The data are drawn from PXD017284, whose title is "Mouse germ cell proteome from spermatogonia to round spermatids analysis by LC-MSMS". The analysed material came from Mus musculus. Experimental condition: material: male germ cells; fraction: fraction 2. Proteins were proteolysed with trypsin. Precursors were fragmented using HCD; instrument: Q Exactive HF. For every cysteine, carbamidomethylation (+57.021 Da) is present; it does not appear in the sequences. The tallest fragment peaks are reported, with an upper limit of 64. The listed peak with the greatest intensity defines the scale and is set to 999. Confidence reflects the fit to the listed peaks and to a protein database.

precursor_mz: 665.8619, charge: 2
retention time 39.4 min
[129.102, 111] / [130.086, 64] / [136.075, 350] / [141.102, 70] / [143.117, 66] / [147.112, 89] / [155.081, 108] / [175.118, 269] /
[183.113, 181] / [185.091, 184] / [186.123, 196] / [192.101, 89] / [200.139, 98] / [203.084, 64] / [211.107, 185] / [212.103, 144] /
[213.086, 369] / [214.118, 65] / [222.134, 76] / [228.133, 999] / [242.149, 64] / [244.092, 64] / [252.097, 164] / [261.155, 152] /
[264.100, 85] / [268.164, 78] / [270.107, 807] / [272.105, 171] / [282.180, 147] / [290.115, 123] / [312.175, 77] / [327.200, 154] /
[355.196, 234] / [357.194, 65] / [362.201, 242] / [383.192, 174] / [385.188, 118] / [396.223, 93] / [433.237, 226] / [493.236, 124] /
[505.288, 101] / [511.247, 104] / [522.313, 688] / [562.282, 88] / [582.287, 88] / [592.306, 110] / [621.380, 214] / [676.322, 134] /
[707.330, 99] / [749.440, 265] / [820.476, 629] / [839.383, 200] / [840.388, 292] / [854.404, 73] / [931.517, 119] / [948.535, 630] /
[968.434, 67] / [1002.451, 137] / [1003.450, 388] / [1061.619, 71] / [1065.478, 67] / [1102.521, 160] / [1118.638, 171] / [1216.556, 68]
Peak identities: 155.081 -> int. PG | 175.118 -> y1+ | 185.091 -> a2+ | 200.139 -> int. QV-CO | 213.086 -> b2+ | 228.133 -> int. QV | 242.149 -> int. LQ | 252.097 -> b3-H2O+ | 268.164 -> int. PGL | 270.107 -> b3+ | 312.175 -> y2+ | 355.196 -> a4+ | 383.192 -> b4+ | 396.223 -> int. PGLQ | 493.236 -> b5-H2O+ | 505.288 -> y4-NH3+ | 511.247 -> b5+ | 522.313 -> y4+ | 582.287 -> b6+ | 621.380 -> y5+ | 749.440 -> y6+ | 820.476 -> y7+ | 948.535 -> y8+ | 1061.619 -> y9+ | 1118.638 -> y10+
Proposed peptide: DPGLQAQVPLHR
How sure: 99%
PTMs: none; Formula: C58H95N19O17; Precursor mass error: -4.6 ppm; Explained intensity: 56%; Protein's organism: Mus musculus; Neutral mass: 1329.709 Da; Order not fixed by the main ion series: D1-P2, P9-L10